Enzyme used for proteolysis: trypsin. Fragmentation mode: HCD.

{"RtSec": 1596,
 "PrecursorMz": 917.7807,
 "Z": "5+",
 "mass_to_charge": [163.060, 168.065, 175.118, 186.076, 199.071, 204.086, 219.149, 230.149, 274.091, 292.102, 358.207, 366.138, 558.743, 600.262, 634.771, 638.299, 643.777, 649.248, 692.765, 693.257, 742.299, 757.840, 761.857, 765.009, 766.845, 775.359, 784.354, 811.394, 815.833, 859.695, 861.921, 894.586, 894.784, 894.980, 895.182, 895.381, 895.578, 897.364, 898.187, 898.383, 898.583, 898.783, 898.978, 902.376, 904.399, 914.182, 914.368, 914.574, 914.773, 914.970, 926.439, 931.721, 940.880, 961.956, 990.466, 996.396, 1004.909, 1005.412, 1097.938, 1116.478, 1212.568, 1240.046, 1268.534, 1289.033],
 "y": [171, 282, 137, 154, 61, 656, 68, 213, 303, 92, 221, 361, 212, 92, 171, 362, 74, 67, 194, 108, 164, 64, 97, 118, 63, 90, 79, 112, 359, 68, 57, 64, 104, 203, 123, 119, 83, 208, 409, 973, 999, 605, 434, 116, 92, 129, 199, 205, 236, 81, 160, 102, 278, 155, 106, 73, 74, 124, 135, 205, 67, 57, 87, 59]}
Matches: {"TKQPQENTTHVEEVTEAGDS[+79.9663]EGEQSYFVST[+79.9663]PDEHPGGHDR": "fairly high, 90%"}
PTMs: phosphorylation on S20 and phosphorylation on T30; Calculated monoisotopic mass: 4583.8664 Da; Intensity explained: 67%; Bonds covered: 21 of 39; Precursor neutral mass: 4583.867 Da; Order not shown by the fragments: T1-K2, P4-E13, D19-E21, G22-E23, P31-D32, P35-D39
Fragment annotation: y1 175.118, b2 230.149, b3 358.207, y10²⁺ 558.743, y11-H3PO4²⁺ 600.262, y6 638.299, y12-H3PO4²⁺ 643.777, y11²⁺ 649.248, y12²⁺ 692.765, y13²⁺ 742.299, b13²⁺ 761.857, y14-H3PO4²⁺ 766.845, y7 775.359, b14²⁺ 811.394, y14²⁺ 815.833, b23³⁺ 859.695, b15²⁺ 861.921, y15²⁺ 897.364, precursor-H3PO4⁵⁺ 898.187, precursor-H3PO4⁵⁺ 13C 898.383, precursor-H3PO4⁵⁺ 13C2 898.583, precursor-H3PO4⁵⁺ 13C3 898.783, b24³⁺ 902.376, y8 904.399, precursor-H2O⁵⁺ 914.182, precursor-NH3⁵⁺ 914.368, precursor-NH3⁵⁺ 13C 914.574, precursor-NH3⁵⁺ 13C2 914.773, precursor-NH3⁵⁺ 13C3 914.970, b16²⁺ 926.439, y16²⁺ 940.880, b17²⁺ 961.956, b18²⁺ 990.466, y17-NH3²⁺ 996.396, y17²⁺ 1004.909, y17²⁺ 13C 1005.412, y19²⁺ 1097.938, y10 1116.478, b23-H3PO4²⁺ 1240.046, b23²⁺ 1289.033